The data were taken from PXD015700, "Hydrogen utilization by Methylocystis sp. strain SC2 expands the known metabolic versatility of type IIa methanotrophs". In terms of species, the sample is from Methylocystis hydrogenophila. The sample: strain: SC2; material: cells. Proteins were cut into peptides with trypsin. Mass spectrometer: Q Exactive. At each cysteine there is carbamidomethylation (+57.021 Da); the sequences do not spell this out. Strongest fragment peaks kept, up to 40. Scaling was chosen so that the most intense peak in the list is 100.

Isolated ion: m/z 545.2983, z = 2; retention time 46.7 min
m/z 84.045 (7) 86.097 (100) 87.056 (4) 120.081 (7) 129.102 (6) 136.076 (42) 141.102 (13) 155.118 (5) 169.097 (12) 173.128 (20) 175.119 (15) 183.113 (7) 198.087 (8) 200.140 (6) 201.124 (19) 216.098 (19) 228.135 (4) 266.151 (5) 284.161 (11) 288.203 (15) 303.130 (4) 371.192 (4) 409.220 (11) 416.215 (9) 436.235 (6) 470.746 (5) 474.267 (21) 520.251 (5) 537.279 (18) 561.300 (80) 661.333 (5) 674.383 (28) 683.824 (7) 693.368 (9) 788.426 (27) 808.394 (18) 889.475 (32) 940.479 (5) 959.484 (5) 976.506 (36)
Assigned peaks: 175.119 is y(1); 288.203 is y(2); 474.267 is y(4); 561.300 is y(5); 674.383 is y(6); 788.426 is y(7); 889.475 is y(8); 976.506 is y(9); 201.124 is b(2); 416.215 is b(4); 436.235 is y(8)-H2O(2+); 959.484 is y(9)-NH3; 183.113 is b(2)-H2O; 284.161 is b(3)-H2O; 173.128 is a(2); 198.087 is internal-TN-H2O; 200.140 is internal-NI-CO; 216.098 is internal-TN; 228.135 is internal-NI; 303.130 is internal-STN; 84.045 is imm. E-H2O; 86.097 is imm. L/I; 87.056 is imm. N
Putative IDs:
1. ISTNISGELR (0.99)
Modified residues: none; Elemental formula: C45H80N14O17; Mass error: -0.5 ppm; Matched intensity: 73%; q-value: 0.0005; Residues whose order the peaks leave open: G7-E8
Probable co-eluting peptide: APPPPGGSYDGVQSFR [z=3] - 169.097 is b(2); 266.151 is b(3); 409.220 is y(3); 537.279 is y(4); 661.333 is b(8); 693.368 is y(6); 808.394 is y(7)